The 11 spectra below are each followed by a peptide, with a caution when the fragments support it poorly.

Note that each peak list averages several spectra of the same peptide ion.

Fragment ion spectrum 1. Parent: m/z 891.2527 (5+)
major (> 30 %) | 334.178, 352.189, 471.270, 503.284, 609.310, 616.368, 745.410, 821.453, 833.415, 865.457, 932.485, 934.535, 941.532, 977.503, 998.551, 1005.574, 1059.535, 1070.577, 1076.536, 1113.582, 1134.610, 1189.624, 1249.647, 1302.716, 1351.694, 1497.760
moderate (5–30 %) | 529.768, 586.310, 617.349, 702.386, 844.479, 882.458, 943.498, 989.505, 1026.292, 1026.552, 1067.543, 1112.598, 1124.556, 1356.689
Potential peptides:
  FRELASEVGSLLTYEATADLETEKVTIEGWN(+0.98)GPVEIDQIK 90%
Fragment ions:
  1113.582 y10
  941.532 y8
  998.551 y9
  745.410 y6
  471.270 y8 2+
  1189.624 b11
  833.415 b7
  1076.536 b10
  616.368 y5
  932.485 b8
  1302.716 b12
  503.284 y4
  1356.689 y12
  529.768 b10-H2O 2+
  702.386 b13 2+
  989.505 b9
  586.310 b11-H2O 2+
  844.479 y7
  617.349 b5

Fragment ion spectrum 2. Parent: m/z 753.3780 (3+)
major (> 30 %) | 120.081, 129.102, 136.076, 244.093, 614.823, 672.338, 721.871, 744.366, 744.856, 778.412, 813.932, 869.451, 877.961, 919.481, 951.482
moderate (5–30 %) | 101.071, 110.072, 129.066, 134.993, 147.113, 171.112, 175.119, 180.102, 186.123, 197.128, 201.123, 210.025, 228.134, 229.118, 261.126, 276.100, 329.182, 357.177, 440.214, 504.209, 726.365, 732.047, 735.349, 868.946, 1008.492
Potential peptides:
  GADLM(+15.99)QALVDSELQPSRGQAR 99%
Fragment ions:
  877.961 y16 2+
  778.412 y14 2+
  813.932 y15 2+
  721.871 y13 2+
  244.093 b3
  951.482 y17 2+
  672.338 y12 2+
  614.823 y11 2+
  869.451 y16-NH3 2+
  919.481 y17-CH4SO 2+
  357.177 b4
  175.119 y1
  101.071 a2
  329.182 a4
  261.126 internal LM(+15.99)
  732.047 precursor-CH4SO 3+
  201.123 internal DL-CO
  504.209 b5
  129.066 b2
  440.214 b5-CH4SO
  276.100 internal M(+15.99)Q
  229.118 internal DL

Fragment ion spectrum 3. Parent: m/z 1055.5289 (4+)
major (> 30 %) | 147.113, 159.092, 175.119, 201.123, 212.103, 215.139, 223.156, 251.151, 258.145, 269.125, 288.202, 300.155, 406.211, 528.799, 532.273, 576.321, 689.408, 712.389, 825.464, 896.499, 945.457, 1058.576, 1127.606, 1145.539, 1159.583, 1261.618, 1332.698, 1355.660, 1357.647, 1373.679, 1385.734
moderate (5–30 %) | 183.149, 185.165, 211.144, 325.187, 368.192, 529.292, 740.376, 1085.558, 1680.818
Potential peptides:
  FGVEVIAETN(+0.98)VPLDPN(+0.98)VHQAIAMVESDDVAPGNVLGIMQK 40%
  FGVEVIAETNVPLDPN(+0.98)VHQAIAMVESDDVAPGN(+0.98)VLGIMQK 15%
  anything else 45%
Fragment ions under the best match:
  576.321 y5
  258.145 y2-NH3
  528.799 y10 2+
  406.211 y3
  269.125 internal PGN
  689.408 y6
  147.113 y1
  1127.606 y11
  532.273 b5
  1373.679 b26-NH3 2+
  1261.618 y24 2+
  325.187 internal VAPG
  529.292 y10 2+ 13C
  1680.818 b16-NH3
  368.192 internal PGNV

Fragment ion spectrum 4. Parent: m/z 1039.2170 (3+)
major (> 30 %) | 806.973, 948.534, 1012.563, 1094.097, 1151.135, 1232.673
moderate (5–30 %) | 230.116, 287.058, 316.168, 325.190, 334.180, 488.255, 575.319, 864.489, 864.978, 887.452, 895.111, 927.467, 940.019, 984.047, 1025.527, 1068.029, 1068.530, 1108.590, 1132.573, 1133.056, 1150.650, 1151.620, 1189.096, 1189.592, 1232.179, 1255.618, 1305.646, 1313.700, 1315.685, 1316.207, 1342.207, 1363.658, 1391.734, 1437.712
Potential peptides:
  FSVVGYYLYGAPAN(+0.98)GNTLQGQLFLRPLR 90%
Fragment ions:
  806.973 y14 2+
  1012.563 y19 2+
  1232.673 y22 2+ 13C
  948.534 y17 2+
  1094.097 y20 2+
  1151.135 y21 2+ 13C
  1150.650 y21 2+
  1232.179 y22 2+
  1342.207 y24 2+
  316.168 b3-H2O
  1151.620 y21 2+ 13C2
  864.489 y15 2+
  1391.734 y25 2+
  984.047 y18 2+
  1313.700 y23 2+
  334.180 b3
  940.019 y17-NH3 2+
  864.978 y15 2+ 13C

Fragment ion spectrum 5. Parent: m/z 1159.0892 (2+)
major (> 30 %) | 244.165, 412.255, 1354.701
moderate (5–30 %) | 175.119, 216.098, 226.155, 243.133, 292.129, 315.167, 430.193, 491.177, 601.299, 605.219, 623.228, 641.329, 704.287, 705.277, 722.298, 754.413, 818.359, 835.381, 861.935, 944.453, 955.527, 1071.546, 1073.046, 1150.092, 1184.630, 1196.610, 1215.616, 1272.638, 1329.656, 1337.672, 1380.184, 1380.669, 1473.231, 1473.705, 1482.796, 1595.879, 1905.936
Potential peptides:
  EYDTNVLKPFQEVLNDPAPK 90%
Fragment ions:
  412.255 y4
  1354.701 y12
  244.165 y2
  722.298 b6
  1905.936 b16
  704.287 b6-H2O
  1482.796 y13
  1595.879 y14
  1150.092 precursor-H2O 2+
  705.277 b6-NH3
  835.381 b7
  226.155 y2-H2O
  623.228 b5
  605.219 b5-H2O
  754.413 y7
  944.453 b16-H2O 2+
  641.329 y6
  955.527 y17 2+
  818.359 b7-NH3
  430.193 internal DTNV
  315.167 internal TNV
  491.177 b4-H2O
  601.299 internal PFQEV
  216.098 internal TN
  1337.672 y12-NH3

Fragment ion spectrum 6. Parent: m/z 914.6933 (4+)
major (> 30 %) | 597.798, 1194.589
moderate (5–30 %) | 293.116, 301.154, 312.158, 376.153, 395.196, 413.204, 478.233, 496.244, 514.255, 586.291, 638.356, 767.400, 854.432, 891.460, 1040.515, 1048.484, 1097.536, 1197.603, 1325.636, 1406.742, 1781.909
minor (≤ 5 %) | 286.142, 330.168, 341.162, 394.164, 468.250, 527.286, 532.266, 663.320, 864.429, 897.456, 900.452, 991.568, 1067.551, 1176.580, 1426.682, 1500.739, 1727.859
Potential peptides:
  EVTTTPLAADDWKGLEPIYETMPGWSESTFGVK 90%
Fragment ions:
  1194.589 y11
  597.798 y11 2+
  854.432 y8
  514.255 b5-H2O
  1097.536 y10
  376.153 internal YET-H2O
  1040.515 y9
  638.356 y6
  293.116 internal YE
  312.158 b3-H2O
  767.400 y7
  413.204 b4-H2O
  1325.636 y12
  330.168 b3
  1727.859 b16
  1176.580 y11-H2O
  532.266 b5
  394.164 internal YET
  468.250 internal PLAAD
  864.429 b16 2+
  1426.682 y13
  663.320 y12 2+
  341.162 internal PGW

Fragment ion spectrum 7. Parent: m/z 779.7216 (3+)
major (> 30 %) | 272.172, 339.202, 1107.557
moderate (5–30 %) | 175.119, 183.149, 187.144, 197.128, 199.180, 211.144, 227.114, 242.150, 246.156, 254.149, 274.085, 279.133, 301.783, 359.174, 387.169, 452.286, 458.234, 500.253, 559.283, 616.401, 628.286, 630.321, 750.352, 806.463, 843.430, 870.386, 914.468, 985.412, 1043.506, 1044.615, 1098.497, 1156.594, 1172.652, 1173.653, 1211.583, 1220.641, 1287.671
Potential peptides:
  GALDDTIIGNGVIIDNQC(+57.02)QIAH 90%
Fragment ions:
  985.412 y8
  1098.497 y9
  1211.583 y10
  242.150 b3
  227.114 y2
  628.286 y5
  870.386 y7

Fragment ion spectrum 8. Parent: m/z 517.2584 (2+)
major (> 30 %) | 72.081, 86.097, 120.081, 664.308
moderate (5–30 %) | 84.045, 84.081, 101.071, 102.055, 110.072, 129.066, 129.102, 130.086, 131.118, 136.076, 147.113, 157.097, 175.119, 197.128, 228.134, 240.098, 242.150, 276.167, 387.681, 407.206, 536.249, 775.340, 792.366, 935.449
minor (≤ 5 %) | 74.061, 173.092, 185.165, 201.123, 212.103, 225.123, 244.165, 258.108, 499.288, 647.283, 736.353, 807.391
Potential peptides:
  GALQQEMTR 99%
Fragment ions:
  86.097 immonium L/I
  664.308 y5
  242.150 b3
  101.071 a2
  175.119 y1
  792.366 y6
  536.249 y4
  84.045 immonium E-H2O
  775.340 y6-NH3
  407.206 y3
  129.066 b2
  276.167 y2
  387.681 y6-H2O 2+
  240.098 internal QE-H2O
  102.055 immonium E
  74.061 immonium T
  647.283 y5-NH3
  258.108 internal QE

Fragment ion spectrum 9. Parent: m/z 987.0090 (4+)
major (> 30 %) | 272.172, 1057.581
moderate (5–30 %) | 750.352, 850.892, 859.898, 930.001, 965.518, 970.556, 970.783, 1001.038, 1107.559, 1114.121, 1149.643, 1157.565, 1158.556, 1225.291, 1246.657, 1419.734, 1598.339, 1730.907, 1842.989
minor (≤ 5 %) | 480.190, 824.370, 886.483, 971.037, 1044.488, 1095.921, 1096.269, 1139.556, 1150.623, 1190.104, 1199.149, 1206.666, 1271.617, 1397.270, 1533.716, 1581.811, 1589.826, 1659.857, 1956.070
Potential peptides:
  EVEGEN(+0.98)GKTVINFDNAIIAAGSRPIQLPFIPHEDPR 90%
Fragment ions:
  272.172 y2
  1057.581 y19 2+
  1001.038 y18 2+
  750.352 y6
  859.898 b16 2+
  965.518 y17 2+
  1114.121 y20 2+
  1107.559 y9
  930.001 y16 2+
  1225.291 b34 3+
  850.892 b16-H2O 2+
  1419.734 b27 2+
  1598.339 b30 2+
  1157.565 b11
  1149.643 y21 2+
  1044.488 b10
  1589.826 b30-NH3 2+
  1271.617 b12
  1533.716 b14
  1096.269 y30 3+
  1139.556 b11-H2O
  1206.666 y22 2+

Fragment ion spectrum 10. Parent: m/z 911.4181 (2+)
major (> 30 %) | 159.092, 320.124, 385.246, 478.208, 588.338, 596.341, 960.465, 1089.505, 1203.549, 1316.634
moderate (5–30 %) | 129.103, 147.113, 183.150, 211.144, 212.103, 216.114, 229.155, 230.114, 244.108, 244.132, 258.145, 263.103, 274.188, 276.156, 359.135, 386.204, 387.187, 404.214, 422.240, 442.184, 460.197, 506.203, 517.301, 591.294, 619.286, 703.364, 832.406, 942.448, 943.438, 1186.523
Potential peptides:
  FDGWLNEQEDALQEK 99%
Fragment ions:
  1203.549 y10
  159.092 immonium W
  1316.634 y11
  478.208 a4
  320.124 b3
  1089.505 y9
  960.465 y8
  588.338 y5
  832.406 y7
  359.135 internal DGW
  244.108 internal GW
  404.214 y3
  703.364 y6
  517.301 y4
  387.187 y3-NH3
  506.203 b4
  263.103 b2
  129.103 y1-H2O
  943.438 y8-NH3
  216.114 internal GW-CO
  386.204 y3-H2O
  1186.523 y10-NH3
  258.145 y2-H2O
  276.156 y2
  591.294 a5
  147.113 y1
  942.448 y8-H2O
  619.286 b5

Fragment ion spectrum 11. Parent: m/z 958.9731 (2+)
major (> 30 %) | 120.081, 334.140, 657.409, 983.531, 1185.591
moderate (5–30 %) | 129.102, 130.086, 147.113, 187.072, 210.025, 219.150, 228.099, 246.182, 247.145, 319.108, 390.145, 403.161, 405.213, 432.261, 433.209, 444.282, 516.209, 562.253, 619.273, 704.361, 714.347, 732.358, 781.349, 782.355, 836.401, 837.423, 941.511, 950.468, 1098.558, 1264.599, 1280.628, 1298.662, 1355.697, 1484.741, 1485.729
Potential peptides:
  GEFVEGISDPNDPKWVK 99%
Fragment ions:
  657.409 y5
  983.531 y8
  334.140 b3
  1185.591 y10
  120.081 immonium F
  1355.697 y12
  433.209 b4
  147.113 y1
  187.072 b2
  432.261 y3
  1485.729 y13 13C
  732.358 b7
  219.150 internal FV-CO
  405.213 a4
  1484.741 y13
  950.468 precursor-NH3 2+
  619.273 b6
  1098.558 y9
  704.361 a7
  246.182 y2
  129.102 y1-H2O
  562.253 b5
  247.145 internal FV
  130.086 y1-NH3
  714.347 b7-H2O

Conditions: Sample source (organism): Escherichia coli. Peptide fragmentation: HCD.